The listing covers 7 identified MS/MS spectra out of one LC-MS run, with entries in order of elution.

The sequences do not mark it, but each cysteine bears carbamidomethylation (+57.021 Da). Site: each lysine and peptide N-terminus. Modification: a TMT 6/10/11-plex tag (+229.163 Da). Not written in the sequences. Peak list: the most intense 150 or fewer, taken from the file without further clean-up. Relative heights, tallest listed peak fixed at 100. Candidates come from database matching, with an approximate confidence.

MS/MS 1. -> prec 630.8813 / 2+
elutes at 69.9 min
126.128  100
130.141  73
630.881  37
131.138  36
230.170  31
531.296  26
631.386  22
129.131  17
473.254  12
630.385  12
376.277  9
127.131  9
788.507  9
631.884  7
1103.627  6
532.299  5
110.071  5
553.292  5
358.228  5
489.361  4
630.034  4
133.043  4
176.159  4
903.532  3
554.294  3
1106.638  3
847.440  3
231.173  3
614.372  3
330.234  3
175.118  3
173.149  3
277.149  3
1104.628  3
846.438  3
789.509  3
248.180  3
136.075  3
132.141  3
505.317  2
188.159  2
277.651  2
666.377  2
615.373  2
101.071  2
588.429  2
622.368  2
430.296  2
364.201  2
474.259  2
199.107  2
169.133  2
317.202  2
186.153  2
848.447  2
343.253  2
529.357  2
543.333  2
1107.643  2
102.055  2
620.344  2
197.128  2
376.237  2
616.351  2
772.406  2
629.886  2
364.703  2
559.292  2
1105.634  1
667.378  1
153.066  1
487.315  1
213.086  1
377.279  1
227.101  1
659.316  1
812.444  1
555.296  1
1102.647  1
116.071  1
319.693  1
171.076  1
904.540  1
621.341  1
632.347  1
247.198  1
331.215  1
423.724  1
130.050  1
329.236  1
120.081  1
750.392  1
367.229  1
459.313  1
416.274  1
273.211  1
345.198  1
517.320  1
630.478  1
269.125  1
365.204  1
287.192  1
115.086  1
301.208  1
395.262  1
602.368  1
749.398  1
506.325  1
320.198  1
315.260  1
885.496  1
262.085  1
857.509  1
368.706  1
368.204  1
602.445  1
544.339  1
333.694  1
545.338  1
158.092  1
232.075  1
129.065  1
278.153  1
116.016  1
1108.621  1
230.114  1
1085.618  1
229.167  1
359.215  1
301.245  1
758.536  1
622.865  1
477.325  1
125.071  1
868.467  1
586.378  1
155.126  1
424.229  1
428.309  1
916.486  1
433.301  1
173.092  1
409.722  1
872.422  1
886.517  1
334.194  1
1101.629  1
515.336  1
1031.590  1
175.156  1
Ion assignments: {"376.28": "y1", "489.36": "y2", "602.45": "y3", "788.51": "y5", "903.53": "y6", "358.23": "b1", "473.25": "b2", "659.32": "b4", "772.41": "b5", "885.50": "b6", "886.52": "y6-NH3", "868.47": "b6-NH3", "330.23": "a1", "622.37": "precursor-NH3^2+", "630.88": "precursor^2+", "101.07": "Imm-Q", "102.06": "Imm-E", "230.17": "intact tag", "126.13": "reporter ion", "127.13": "reporter ion", "129.13": "reporter ion", "130.14": "reporter ion", "131.14": "reporter ion", "132.14": "reporter ion isotope", "231.17": "intact tag isotope", "377.28": "y1 isotope", "474.26": "b2 isotope", "622.87": "precursor-NH3^2+ isotope", "631.39": "precursor^2+ isotope", "631.88": "precursor^2+ 2nd isotope", "789.51": "y5 isotope", "904.54": "y6 isotope"}
Assignment: QN(deam)GEILK (strong)
Theoretical neutral mass: 1259.7491 Da | Neutral mass: 1259.748 Da

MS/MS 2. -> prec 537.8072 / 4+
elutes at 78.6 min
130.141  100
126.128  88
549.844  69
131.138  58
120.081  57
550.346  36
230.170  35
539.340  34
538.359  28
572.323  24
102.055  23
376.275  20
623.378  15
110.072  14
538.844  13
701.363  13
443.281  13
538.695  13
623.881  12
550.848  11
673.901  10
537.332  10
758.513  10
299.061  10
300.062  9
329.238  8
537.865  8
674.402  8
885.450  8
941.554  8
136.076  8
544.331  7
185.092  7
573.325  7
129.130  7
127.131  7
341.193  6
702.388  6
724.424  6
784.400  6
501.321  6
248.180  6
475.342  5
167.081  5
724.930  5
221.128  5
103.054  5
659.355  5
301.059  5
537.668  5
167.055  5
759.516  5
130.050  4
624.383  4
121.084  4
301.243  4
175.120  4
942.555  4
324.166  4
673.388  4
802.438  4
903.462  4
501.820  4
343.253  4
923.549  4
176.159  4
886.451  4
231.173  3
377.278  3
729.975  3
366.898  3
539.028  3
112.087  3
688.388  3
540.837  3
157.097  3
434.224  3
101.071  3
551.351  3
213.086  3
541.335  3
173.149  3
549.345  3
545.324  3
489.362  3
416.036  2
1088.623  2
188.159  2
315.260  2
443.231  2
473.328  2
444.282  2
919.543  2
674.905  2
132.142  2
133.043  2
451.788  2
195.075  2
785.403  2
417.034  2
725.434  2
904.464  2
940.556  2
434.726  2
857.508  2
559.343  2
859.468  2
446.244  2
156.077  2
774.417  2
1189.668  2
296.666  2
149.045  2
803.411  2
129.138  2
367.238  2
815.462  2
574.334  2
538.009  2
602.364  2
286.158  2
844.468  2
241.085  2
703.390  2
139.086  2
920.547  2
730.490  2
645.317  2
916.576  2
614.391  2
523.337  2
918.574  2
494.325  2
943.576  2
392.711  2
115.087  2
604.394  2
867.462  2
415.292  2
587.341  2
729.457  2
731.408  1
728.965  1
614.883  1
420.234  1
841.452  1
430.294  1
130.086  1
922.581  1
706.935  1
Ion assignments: {"376.28": "y1", "475.34": "y2", "501.32": "y7^2+", "549.84": "y8^2+", "366.90": "y8^3+", "623.38": "y9^2+", "673.90": "y10^2+", "724.42": "y11^2+", "329.24": "b1", "443.28": "b2", "572.32": "b3", "701.36": "b4", "903.46": "b6", "540.84": "y8-H2O^2+", "844.47": "y13-H2O^2+", "784.40": "b5-H2O", "885.45": "b6-H2O", "301.24": "a1", "544.33": "a3", "157.10": "internal-PS-CO", "167.08": "internal-PS-H2O", "185.09": "internal-PS", "341.19": "internal-PSR", "102.06": "Imm-E", "112.09": "Imm-R-NH3", "120.08": "Imm-F", "230.17": "intact tag", "126.13": "reporter ion", "127.13": "reporter ion", "129.13": "reporter ion", "129.14": "reporter ion", "130.14": "reporter ion", "131.14": "reporter ion", "121.08": "Imm-F isotope", "132.14": "reporter ion isotope", "231.17": "intact tag isotope", "377.28": "y1 isotope", "444.28": "b2 isotope", "501.82": "y7^2+ isotope", "541.34": "y8-H2O^2+ isotope", "550.35": "y8^2+ isotope", "550.85": "y8^2+ 2nd isotope", "551.35": "y8^2+ 3rd isotope", "573.33": "b3 isotope", "623.88": "y9^2+ isotope", "624.38": "y9^2+ 2nd isotope", "674.40": "y10^2+ isotope", "674.91": "y10^2+ 2nd isotope", "724.93": "y11^2+ isotope", "725.43": "y11^2+ 2nd isotope", "785.40": "b5-H2O isotope", "886.45": "b6-H2O isotope", "904.46": "b6 isotope"}
Assignment: VNEETTFPSRPSVVK (very strong)
Theoretical neutral mass: 2147.1992 Da | Neutral mass: 2147.200 Da | Specificity: one end was not made by the enzyme

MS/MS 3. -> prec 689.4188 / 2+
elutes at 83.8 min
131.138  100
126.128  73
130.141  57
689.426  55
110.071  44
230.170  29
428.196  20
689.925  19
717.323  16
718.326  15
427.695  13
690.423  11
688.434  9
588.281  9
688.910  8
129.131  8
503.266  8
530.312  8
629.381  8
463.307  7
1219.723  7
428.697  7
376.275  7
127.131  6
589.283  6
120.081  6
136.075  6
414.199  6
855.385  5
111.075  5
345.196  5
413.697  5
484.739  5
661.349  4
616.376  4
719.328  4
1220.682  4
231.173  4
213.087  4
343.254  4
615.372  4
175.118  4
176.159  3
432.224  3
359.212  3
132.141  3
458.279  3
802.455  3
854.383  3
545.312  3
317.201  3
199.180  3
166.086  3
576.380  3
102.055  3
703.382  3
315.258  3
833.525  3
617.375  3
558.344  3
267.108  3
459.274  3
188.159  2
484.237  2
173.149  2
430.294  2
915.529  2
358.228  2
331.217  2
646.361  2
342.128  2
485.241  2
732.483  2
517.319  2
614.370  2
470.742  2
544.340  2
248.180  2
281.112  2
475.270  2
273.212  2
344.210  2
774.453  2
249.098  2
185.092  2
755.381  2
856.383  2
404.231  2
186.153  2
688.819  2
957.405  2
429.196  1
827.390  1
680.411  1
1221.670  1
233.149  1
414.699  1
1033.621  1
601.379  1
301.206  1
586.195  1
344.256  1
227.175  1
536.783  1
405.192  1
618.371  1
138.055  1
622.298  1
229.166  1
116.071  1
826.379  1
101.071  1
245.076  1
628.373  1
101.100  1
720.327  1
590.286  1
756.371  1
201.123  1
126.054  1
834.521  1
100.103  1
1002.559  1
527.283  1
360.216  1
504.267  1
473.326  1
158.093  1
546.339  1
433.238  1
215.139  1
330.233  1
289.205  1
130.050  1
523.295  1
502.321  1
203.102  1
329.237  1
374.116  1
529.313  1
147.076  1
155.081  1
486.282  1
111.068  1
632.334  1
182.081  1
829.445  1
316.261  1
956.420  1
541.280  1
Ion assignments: {"376.28": "y1", "463.31": "y2", "576.38": "y3", "732.48": "y5", "833.53": "y6", "517.32": "y8^2+", "345.20": "b1", "432.22": "b2", "545.31": "b3", "646.36": "b4", "703.38": "b5", "802.46": "b6", "915.53": "b7", "1002.56": "b8", "358.23": "y5-NH3^2+", "317.20": "a1", "404.23": "a2", "774.45": "a6", "680.41": "precursor-H2O^2+", "230.17": "intact tag", "126.13": "reporter ion", "127.13": "reporter ion", "129.13": "reporter ion", "130.14": "reporter ion", "131.14": "reporter ion", "132.14": "reporter ion isotope", "231.17": "intact tag isotope", "834.52": "y6 isotope"}
Assignment: DSLTGVLSK (strong)
Theoretical neutral mass: 1376.8281 Da | Neutral mass: 1376.823 Da | Specificity: one end was not made by the enzyme

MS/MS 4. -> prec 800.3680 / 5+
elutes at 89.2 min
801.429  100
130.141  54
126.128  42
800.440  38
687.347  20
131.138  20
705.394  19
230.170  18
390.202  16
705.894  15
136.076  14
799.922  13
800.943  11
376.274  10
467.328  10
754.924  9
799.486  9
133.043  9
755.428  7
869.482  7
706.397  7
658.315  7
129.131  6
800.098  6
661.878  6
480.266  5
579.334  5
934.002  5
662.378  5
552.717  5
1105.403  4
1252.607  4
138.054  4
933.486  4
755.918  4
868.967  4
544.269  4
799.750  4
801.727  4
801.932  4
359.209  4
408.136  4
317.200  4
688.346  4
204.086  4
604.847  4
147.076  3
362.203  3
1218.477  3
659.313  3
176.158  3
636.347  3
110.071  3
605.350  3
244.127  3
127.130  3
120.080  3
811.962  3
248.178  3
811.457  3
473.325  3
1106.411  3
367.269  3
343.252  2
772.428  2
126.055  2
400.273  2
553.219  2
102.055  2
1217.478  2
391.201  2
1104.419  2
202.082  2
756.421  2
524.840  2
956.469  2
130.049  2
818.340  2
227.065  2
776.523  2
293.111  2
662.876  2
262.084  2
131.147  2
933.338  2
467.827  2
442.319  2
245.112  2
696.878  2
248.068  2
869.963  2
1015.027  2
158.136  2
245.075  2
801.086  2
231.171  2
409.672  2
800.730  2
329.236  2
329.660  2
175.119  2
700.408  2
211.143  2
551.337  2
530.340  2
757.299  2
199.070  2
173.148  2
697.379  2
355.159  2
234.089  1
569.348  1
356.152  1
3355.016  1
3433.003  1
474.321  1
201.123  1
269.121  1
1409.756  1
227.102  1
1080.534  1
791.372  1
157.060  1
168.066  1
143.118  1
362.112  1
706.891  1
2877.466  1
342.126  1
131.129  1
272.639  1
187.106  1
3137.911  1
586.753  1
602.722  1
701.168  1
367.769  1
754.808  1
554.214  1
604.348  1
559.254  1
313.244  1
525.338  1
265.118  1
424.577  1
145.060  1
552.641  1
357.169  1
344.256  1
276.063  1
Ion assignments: {"376.27": "y1", "367.27": "y2^2+", "467.33": "y4^2+", "524.84": "y5^2+", "604.85": "y6^2+", "661.88": "y7^2+", "1409.76": "y8", "705.39": "y8^2+", "754.92": "y9^2+", "811.46": "y10^2+", "868.97": "y11^2+", "933.49": "y12^2+", "1015.03": "y13^2+", "390.20": "b1", "544.27": "b3", "658.32": "b4", "818.34": "b5", "1104.42": "b8", "696.88": "y8-NH3^2+", "362.20": "a1", "269.12": "internal-PGN", "362.11": "internal-NSC", "408.14": "internal-YED", "102.06": "Imm-E", "133.04": "Imm-C(cam)", "136.08": "Imm-Y", "230.17": "intact tag", "126.13": "reporter ion", "127.13": "reporter ion", "129.13": "reporter ion", "130.14": "reporter ion", "131.14": "reporter ion", "131.15": "reporter ion", "231.17": "intact tag isotope", "367.77": "y2^2+ isotope", "391.20": "b1 isotope", "467.83": "y4^2+ isotope", "525.34": "y5^2+ isotope", "605.35": "y6^2+ isotope", "659.31": "b4 isotope", "662.38": "y7^2+ isotope", "662.88": "y7^2+ 2nd isotope", "697.38": "y8-NH3^2+ isotope", "705.89": "y8^2+ isotope", "706.40": "y8^2+ 2nd isotope", "755.43": "y9^2+ isotope", "811.96": "y10^2+ isotope"}
Assignment: CPGNCDNGLCTNSCEYEDLVSNCDSLKK at M+1 (strong)
Theoretical neutral mass: 3995.8036 Da | Neutral mass: 3996.804 Da (M+1 peak)

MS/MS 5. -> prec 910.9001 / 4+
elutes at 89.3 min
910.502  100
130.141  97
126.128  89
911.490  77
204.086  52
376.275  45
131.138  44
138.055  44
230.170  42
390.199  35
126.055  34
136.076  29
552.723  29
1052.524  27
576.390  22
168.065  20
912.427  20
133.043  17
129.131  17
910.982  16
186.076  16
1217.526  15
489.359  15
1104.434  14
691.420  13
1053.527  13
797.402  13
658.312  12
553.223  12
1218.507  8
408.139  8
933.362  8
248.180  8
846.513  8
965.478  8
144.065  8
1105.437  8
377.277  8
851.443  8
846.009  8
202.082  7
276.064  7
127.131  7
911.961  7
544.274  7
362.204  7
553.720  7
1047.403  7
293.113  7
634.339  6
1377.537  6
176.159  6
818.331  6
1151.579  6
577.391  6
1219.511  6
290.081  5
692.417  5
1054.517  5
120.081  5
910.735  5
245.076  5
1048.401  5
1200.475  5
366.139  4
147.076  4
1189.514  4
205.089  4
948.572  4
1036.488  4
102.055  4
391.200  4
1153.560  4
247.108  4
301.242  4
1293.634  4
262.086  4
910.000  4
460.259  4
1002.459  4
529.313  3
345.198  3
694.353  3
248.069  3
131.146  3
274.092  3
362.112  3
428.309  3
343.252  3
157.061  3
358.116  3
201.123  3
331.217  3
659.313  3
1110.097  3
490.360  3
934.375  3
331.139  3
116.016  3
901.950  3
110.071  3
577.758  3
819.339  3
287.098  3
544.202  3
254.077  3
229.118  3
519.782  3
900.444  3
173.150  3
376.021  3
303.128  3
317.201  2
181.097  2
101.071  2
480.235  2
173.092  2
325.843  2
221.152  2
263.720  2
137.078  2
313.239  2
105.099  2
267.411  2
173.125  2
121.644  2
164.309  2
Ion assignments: {"376.28": "y1", "489.36": "y2", "576.39": "y3", "691.42": "y4", "851.44": "y5", "965.48": "y6", "1052.52": "y7", "1151.58": "y8", "390.20": "b1", "544.27": "b3", "658.31": "b4", "818.33": "b5", "933.36": "b6", "1047.40": "b7", "1104.43": "b8", "1217.53": "b9", "1377.54": "b10", "1200.48": "b9-NH3", "362.20": "a1", "287.10": "internal-DNG", "303.13": "internal-TNS", "331.14": "internal-GLC", "362.11": "internal-NSC", "408.14": "internal-YED", "102.06": "Imm-E", "133.04": "Imm-C(cam)", "136.08": "Imm-Y", "230.17": "intact tag", "126.13": "reporter ion", "127.13": "reporter ion", "129.13": "reporter ion", "130.14": "reporter ion", "131.14": "reporter ion", "131.15": "reporter ion", "137.08": "Imm-Y isotope", "377.28": "y1 isotope", "391.20": "b1 isotope", "490.36": "y2 isotope", "577.39": "y3 isotope", "659.31": "b4 isotope", "692.42": "y4 isotope", "819.34": "b5 isotope", "1048.40": "b7 isotope", "1053.53": "y7 isotope", "1105.44": "b8 isotope"}
Assignment: CPGNCDNGLCTNSCEYEDLVSNCDSLK at M+1 (strong)
Theoretical neutral mass: 3638.5457 Da | Neutral mass: 3639.571 Da (M+1 peak)

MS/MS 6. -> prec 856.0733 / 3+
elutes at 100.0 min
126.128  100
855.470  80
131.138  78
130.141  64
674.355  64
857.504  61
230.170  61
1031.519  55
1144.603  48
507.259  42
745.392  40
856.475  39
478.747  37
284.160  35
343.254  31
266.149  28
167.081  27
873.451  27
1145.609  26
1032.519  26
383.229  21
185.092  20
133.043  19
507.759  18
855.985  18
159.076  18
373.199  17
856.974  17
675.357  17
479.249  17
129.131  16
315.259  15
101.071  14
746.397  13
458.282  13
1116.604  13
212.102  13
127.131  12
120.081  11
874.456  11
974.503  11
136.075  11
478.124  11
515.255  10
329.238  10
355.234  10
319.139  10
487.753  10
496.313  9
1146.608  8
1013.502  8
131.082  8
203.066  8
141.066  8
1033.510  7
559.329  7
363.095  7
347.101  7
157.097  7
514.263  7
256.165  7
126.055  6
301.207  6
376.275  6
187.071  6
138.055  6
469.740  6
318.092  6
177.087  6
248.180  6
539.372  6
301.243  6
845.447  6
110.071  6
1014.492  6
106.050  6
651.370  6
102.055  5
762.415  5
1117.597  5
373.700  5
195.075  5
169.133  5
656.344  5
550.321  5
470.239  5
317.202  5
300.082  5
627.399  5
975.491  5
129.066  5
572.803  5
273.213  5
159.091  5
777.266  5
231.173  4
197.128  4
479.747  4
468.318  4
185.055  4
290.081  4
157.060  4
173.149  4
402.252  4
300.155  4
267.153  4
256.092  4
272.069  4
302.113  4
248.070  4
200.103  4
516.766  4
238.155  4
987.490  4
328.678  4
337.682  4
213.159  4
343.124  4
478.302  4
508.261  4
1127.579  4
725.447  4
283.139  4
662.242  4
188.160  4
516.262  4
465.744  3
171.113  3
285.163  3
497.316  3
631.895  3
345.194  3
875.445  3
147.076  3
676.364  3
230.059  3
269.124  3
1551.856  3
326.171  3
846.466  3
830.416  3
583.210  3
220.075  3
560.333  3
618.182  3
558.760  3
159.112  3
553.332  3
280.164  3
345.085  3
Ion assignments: {"106.05": "y1", "177.09": "y2", "329.24": "b1", "458.28": "b2", "559.33": "b3", "674.36": "b4", "745.39": "b5", "873.45": "b6", "974.50": "b7", "1031.52": "b8", "1144.60": "b9", "159.08": "y2-H2O", "656.34": "b4-H2O", "1013.50": "b8-H2O", "1014.49": "b8-NH3", "1127.58": "b9-NH3", "301.24": "a1", "1116.60": "a9", "266.15": "internal-PSV-H2O", "284.16": "internal-PSV", "300.08": "internal-SDD-H2O", "300.16": "internal-LGE", "318.09": "internal-SDD", "345.09": "internal-CSD-H2O", "347.10": "internal-GEC", "363.10": "internal-CSD", "383.23": "internal-PSVV", "478.12": "internal-CSDD", "496.31": "internal-PSVVL", "553.33": "internal-PSVVLG", "101.07": "Imm-Q", "102.06": "Imm-E", "133.04": "Imm-C(cam)", "230.17": "intact tag", "126.13": "reporter ion", "127.13": "reporter ion", "129.13": "reporter ion", "130.14": "reporter ion", "131.14": "reporter ion", "231.17": "intact tag isotope", "267.15": "internal-PSV-H2O isotope", "285.16": "internal-PSV isotope", "497.32": "internal-PSVVL isotope", "560.33": "b3 isotope", "675.36": "b4 isotope", "676.36": "b4 2nd isotope", "746.40": "b5 isotope", "874.46": "b6 isotope", "1032.52": "b8 isotope", "1145.61": "b9 isotope", "1146.61": "b9 2nd isotope"}
Assignment: VETDAQTGLPSVVLGECSDDSAS (very strong)
Theoretical neutral mass: 2565.1955 Da | Neutral mass: 2565.198 Da | Specificity: one end was not made by the enzyme

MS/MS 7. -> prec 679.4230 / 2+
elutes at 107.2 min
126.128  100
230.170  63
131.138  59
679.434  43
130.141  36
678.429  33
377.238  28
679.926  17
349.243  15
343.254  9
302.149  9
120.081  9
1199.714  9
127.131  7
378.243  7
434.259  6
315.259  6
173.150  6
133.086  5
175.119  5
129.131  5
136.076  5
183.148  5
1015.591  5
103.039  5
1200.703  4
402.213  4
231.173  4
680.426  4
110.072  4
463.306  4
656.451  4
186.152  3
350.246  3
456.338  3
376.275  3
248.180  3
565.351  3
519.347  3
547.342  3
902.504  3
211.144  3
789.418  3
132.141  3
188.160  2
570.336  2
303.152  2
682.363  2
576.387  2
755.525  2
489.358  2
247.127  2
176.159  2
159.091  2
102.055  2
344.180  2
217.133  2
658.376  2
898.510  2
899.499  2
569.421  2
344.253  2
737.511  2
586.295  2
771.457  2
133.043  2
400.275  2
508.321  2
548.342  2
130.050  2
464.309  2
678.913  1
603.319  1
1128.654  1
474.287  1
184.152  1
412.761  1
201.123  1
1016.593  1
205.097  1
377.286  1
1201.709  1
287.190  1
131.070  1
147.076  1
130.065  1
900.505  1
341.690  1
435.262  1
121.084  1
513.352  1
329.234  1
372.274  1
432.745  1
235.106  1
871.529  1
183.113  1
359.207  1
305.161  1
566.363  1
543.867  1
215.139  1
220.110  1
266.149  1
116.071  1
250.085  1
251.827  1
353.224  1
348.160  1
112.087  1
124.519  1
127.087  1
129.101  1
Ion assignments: {"175.12": "y1", "603.32": "y5", "789.42": "y7", "902.50": "y8", "1015.59": "y9", "343.25": "b1", "456.34": "b2", "569.42": "b3", "656.45": "b4", "755.53": "b5", "305.16": "y2-NH3", "402.21": "y3-NH3", "586.30": "y5-NH3", "737.51": "b5-H2O", "315.26": "a1", "112.09": "Imm-R-NH3", "120.08": "Imm-F", "230.17": "intact tag", "126.13": "reporter ion", "127.13": "reporter ion", "129.13": "reporter ion", "130.14": "reporter ion", "131.14": "reporter ion", "121.08": "Imm-F isotope", "132.14": "reporter ion isotope", "231.17": "intact tag isotope", "1016.59": "y9 isotope"}
Assignment: ILISVPSPFR (very strong)
Theoretical neutral mass: 1356.8332 Da | Neutral mass: 1356.831 Da | Specificity: one end was not made by the enzyme

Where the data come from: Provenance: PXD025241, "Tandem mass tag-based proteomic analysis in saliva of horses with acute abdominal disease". Biological source: Equus caballus. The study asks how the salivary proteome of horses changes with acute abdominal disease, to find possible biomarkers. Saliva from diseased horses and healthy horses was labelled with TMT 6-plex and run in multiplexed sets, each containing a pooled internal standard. Conditions of this sample: material: saliva; mixed conditions: acute abdominal disease and healthy horses with pooled internal standard. The sample was digested using trypsin. Instrument used: Q Exactive Plus.